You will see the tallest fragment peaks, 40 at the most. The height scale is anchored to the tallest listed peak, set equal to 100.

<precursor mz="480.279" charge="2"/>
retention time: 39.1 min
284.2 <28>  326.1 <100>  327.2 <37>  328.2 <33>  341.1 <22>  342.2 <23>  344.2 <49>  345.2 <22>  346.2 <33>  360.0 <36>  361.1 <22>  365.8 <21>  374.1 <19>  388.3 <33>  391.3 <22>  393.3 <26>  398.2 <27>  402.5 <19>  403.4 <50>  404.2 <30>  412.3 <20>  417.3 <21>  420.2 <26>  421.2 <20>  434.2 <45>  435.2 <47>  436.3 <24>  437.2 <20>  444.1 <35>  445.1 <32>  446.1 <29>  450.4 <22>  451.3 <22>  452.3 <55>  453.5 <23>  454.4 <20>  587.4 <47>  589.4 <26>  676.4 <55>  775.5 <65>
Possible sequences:
1. LAVSDSVLR (confidence 0.90)
PTMs: none
Chemical formula: C41H74N12O14
Share of listed intensity explained: 16%
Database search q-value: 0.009
Fragment matches: 284.2 = b3 | 388.3 = y7 2+ | 589.4 = y5 | 676.4 = y6 | 775.5 = y7

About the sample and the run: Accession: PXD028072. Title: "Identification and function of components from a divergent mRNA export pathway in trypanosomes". Species: Trypanosoma cruzi Dm28c. Recorded for this sample: strain: Dm28c; genotype: wild type. The digest was prepared with trypsin. Spectra were acquired on LTQ Orbitrap XL ETD. Fragment tolerance: 0.5 m/z.